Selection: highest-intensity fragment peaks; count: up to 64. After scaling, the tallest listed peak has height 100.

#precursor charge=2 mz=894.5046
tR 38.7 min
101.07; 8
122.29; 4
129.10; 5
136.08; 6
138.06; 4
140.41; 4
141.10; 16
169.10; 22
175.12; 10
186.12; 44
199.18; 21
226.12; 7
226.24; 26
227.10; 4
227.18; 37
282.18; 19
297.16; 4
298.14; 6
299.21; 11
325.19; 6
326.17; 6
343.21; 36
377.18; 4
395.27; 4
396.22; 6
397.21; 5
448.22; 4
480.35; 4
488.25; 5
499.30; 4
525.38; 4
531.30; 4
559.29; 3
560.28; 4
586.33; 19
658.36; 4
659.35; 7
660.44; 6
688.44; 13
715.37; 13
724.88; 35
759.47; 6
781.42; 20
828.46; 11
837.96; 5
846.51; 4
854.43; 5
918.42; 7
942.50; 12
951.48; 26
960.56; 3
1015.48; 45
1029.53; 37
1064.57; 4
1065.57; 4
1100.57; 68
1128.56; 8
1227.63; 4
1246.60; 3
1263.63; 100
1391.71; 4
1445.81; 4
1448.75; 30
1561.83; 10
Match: LLIK(cam)YASNLESGVPAR
Probability correct: 90%
Mods: carbamidomethylation on K4 | Formula: C80H134N22O24 | Mass error: +0.3 ppm | Backbone bonds with an ion: 13 of 15 | Measured neutral mass: 1786.995 Da | Order not fixed by the main ion series: G12-V13, P14-A15
Labelled peaks: 136.08 Y immonium, 141.10 internal PA-CO, 169.10 internal PA, 175.12 y1, 199.18 a2, 227.18 b2, 299.21 internal IK(cam), 325.19 internal GVPA, 343.21 y3, 499.30 y5, 525.38 b4, 586.33 y6, 660.44 a5, 688.44 b5, 715.37 y7, 724.88 y13++, 759.47 b6, 781.42 y14++, 828.46 y8, 837.96 y15++, 846.51 b7, 942.50 y9, 960.56 b8, 1029.53 y10, 1100.57 y11, 1246.60 y12-NH3, 1263.63 y12, 1445.81 b13, 1448.75 y13, 1561.83 y14

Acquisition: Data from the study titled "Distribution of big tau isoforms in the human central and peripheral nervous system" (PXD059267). Sampled organism(s): Homo sapiens. For digestion, trypsin was used. Instrument: Orbitrap Exploris 480 (fragmentation by HCD).